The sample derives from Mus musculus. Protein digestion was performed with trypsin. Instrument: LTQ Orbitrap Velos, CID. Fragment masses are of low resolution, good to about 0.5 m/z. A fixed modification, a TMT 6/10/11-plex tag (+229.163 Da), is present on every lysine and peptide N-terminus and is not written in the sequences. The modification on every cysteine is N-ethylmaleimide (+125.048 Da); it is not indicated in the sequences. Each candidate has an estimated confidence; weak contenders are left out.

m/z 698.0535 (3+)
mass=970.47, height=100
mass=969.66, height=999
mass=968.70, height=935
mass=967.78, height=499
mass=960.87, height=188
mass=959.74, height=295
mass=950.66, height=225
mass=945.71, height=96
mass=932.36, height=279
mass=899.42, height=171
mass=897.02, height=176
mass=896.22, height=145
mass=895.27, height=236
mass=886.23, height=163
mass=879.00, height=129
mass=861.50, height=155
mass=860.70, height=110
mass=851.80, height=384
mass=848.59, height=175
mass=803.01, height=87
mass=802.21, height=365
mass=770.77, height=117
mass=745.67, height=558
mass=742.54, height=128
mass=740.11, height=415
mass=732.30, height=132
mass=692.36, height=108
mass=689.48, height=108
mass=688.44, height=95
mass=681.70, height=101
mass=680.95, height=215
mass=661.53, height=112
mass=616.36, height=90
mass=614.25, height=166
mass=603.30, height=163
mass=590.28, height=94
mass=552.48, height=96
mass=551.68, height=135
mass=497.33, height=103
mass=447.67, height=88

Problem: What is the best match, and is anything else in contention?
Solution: AALEMKEEELVSER, 0.99

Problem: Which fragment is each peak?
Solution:
603.30: y5
614.25: b4
616.36: b7²⁺
680.95: b8²⁺
692.36: prec-H2O³⁺
732.30: y6
740.11: y10²⁺
745.67: b9²⁺
802.21: b10²⁺
851.80: b11²⁺
895.27: b12²⁺
950.66: b13-H2O²⁺
959.74: b13²⁺

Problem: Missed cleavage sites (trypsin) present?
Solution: Missed cleavages: 1; C-terminal to K6.

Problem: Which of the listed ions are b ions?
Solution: b4, b7, b8, b9, b10, b11, b12 and b13.

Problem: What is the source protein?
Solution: ATP-binding cassette sub-family D member 1 (Abcd1, P48410), residues 368 to 381.